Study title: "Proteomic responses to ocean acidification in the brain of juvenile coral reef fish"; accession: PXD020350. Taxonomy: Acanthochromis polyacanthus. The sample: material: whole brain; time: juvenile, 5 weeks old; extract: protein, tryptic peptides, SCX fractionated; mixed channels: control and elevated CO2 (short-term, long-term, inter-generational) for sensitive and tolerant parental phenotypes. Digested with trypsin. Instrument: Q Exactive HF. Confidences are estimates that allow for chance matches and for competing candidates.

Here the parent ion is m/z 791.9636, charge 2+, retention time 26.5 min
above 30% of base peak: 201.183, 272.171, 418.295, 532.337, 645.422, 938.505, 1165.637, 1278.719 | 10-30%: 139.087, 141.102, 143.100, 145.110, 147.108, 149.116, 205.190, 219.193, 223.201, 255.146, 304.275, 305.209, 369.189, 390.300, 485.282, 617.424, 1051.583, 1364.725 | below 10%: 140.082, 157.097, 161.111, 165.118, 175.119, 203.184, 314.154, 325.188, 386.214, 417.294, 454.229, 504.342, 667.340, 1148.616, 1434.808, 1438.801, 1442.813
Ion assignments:
mz,ion
175.12,y1 +R
272.17,y2 +P
386.21,y3 +N
485.28,y4 +V
938.51,y8
1051.58,y9 +I
1165.64,y10 +N
418.30,b1 +(itraq8)-L
532.34,b2 +N
645.42,b3 +I
255.15,y2-NH3
369.19,y3-NH3
1148.62,y10-NH3
390.30,a1
504.34,a2
617.42,a3
325.19,int. NIP
454.23,int. PINE
667.34,int. PINEVN
305.21,intact tag
Best hit: (itraq8)-LNIPINEVNPR, probability 99%
PTMs: an iTRAQ 8-plex tag on the N-terminus; Elemental formula: C63[13C]7H119N20[15N]O20; Precursor error: -1.2 ppm; Intensity explained: 62%; Bonds covered: 7 of 10; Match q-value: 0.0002; Organism: Acanthochromis polyacanthus; Precursor neutral mass: 1581.913 Da; Order not fixed by the main ion series: P4-E7